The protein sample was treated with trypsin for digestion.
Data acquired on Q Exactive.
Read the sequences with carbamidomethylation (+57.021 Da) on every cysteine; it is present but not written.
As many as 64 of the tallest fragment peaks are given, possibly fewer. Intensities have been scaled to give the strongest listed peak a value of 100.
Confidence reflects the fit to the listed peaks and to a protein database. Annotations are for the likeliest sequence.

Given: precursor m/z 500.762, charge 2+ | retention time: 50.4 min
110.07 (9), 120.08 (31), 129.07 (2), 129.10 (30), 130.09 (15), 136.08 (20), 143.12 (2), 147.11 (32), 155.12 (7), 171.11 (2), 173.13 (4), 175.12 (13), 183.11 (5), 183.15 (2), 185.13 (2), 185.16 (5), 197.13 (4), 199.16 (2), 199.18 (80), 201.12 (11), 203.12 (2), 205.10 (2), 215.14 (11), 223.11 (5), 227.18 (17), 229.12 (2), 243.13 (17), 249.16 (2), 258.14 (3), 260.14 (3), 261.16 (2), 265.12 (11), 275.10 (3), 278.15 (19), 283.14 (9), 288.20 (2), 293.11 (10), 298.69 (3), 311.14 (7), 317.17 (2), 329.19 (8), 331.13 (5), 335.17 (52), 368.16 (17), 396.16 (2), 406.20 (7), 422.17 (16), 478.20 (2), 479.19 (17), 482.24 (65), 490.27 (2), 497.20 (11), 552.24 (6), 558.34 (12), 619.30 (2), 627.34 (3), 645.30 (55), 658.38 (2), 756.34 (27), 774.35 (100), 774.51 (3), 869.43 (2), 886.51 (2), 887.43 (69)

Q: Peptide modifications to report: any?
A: The answer is no.

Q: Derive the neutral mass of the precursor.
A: (m/z − 1.00728) × 2 = 999.509 Da.

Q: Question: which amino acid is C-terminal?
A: K = lysine.

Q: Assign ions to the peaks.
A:
147.11  y1
278.15  y2
335.17  y3
482.24  y4
645.30  y5
774.35  y6
887.43  y7
227.18  b2
129.10  y1-18
130.09  y1-17
260.14  y2-18
756.34  y6-18
869.43  y7-18
199.18  a2
205.10  internal-FG
215.14  internal-LE-28
243.13  internal-LE
265.12  internal-EY-28
275.10  internal-EY-18
283.14  internal-YF-28
293.11  internal-EY
311.14  internal-YF
368.16  internal-YFG
406.20  internal-LEY
497.20  internal-EYFG
120.08  immonium F
136.08  immonium Y

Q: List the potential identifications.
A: ILEYFGMK
Confidence: near certain, 99%

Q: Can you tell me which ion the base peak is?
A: At m/z 774.35 the ion is y6, which denotes the last 6 residues (EYFGMK), charge 1+.

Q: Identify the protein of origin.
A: Protein disulfide-isomerase (LOC551435, A0A7M7SQD3), residues 299 to 306.

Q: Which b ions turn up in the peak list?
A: b2.